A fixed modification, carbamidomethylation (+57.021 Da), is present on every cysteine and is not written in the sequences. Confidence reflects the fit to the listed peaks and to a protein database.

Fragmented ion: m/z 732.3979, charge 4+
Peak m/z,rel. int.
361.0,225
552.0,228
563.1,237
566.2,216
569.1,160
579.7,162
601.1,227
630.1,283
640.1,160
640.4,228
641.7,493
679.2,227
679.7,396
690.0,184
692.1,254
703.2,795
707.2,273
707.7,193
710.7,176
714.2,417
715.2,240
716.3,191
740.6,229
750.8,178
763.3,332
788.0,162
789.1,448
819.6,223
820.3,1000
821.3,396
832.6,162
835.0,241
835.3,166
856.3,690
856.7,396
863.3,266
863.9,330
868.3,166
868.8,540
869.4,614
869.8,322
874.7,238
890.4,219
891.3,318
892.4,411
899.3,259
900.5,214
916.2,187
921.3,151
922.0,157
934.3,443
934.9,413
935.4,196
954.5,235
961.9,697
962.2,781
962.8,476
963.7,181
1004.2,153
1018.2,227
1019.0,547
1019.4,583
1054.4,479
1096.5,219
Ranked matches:
1) VHTDLAVPLLAAGIEHVWLAGAEMATLK (0.99)
Chemical formula: C134H216N34O37S; Calculated monoisotopic mass: 2925.5786 Da; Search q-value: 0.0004; Residues the ladder does not order: V1-L5, A6-V7, P8-L10, I14-E15, H16-V17, T26-K28
Marked peaks:
y8	820.3
b20³⁺	703.2
b18²⁺	962.2
b25³⁺	856.3
b17²⁺	869.4
b19²⁺	1019.0
b20²⁺	1054.4
y18²⁺	934.3
y8 M+1	821.3
y7	763.3
y9	891.3
b13²⁺	630.1
y16²⁺	863.3
y17²⁺	899.3
y6	692.1
y15²⁺	835.0
y5	563.1
y3	361.0
y21²⁺	1096.5
b5	566.2
b15²⁺	750.8
b24³⁺	832.6

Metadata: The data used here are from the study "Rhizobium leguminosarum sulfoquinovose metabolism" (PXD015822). Sample species: Rhizobium cf. leguminosarum. Conditions of this sample: material: whole cell lysate; treatment: sulfoquinovose. The digesting enzyme was trypsin. Fragmentation: CID; instrument: LTQ Orbitrap Elite. The fragment scans are low resolution (about ±0.5 m/z).